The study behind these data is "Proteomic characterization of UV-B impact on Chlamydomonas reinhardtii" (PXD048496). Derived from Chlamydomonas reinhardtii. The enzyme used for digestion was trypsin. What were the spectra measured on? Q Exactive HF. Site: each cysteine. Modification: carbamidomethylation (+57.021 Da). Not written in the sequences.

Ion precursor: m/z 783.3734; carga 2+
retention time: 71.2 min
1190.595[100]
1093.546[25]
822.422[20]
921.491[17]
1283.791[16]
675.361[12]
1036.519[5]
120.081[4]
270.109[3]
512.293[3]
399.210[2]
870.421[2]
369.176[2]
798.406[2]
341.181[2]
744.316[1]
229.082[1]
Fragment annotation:
399.210,y3 +HSR
512.293,y4 +L
675.361,y5 +Y
822.422,y6 +F
921.491,y7 +V
1036.519,y8 +D
1093.546,y9 +G
1190.595,y10 +P
229.082,b2 +(fo)-EA
744.316,b7
270.109,internal PGD
369.176,internal PGDV
120.081,F immonium
Best match: (fo)-EAFPGDVFYLHSR (80%)
Neutral mass: 1564.732 Da